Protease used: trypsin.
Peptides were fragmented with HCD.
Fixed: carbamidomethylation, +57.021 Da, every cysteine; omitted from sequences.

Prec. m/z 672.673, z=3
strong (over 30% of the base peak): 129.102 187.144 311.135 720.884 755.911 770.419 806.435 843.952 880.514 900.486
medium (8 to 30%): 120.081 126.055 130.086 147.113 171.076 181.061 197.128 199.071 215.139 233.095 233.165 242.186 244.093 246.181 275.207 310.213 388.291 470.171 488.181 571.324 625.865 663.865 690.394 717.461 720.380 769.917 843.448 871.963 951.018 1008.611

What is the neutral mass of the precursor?
2014.997 Da = 3 × (m/z − 1.00728).

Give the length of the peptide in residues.
Length: 17 residues.

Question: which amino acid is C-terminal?
K (lysine).

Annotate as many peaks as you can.
y1-H2O (129.102), y1-NH3 (130.086), y1 (147.113), b2-H2O (199.071), y2 (275.207), y3 (388.291), b5-H2O (488.181), y10^2 (625.865), y11^2 (690.394), y6 (717.461), y12^2 (755.911), y13^2 (806.435), y14^2 (871.963), y7 (880.514), y8 (1008.611)

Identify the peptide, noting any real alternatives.
ESGMTMEELKYSLELKK
Confidence: near certain, 99%

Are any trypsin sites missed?
Missed cleavages: 2; C-terminal to K10 and K16.